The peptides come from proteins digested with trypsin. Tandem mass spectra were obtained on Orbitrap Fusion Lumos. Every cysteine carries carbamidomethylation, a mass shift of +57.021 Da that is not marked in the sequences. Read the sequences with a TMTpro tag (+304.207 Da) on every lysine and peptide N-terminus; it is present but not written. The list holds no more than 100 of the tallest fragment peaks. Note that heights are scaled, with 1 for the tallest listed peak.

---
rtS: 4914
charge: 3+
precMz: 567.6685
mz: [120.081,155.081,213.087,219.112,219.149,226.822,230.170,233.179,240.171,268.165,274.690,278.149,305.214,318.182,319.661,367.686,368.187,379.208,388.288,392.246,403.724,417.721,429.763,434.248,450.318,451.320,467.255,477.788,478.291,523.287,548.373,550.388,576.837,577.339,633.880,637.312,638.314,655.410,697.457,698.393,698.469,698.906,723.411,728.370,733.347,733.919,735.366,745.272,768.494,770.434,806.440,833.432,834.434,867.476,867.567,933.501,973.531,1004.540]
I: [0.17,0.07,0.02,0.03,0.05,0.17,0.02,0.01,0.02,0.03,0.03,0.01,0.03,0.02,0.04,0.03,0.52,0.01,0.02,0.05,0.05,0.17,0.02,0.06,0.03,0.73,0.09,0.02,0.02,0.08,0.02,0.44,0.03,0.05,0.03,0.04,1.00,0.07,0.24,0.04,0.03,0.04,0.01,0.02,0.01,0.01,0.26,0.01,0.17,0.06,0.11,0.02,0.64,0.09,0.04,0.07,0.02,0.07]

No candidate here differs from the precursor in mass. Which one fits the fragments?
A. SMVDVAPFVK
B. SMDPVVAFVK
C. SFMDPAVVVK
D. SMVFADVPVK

Result: B, SMDPVVAFVK. For the b and y ions, the match counts are 6 for A, 12 for B, 3 for C and 4 for D.

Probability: 99%
Peak assignments: b3 (638.314); y1 (451.320); b5 (834.434); y2 (550.388); b4 (735.366); y3 (697.457); immonium F (120.081); y4 (768.494); a5 (806.440); b2 (523.287); b6 (933.501); b7 (1004.540); b1 (392.246); y5 (867.567); AF internal (219.112); cleaved tag (305.214); DP internal (213.087); VAF internal (318.182)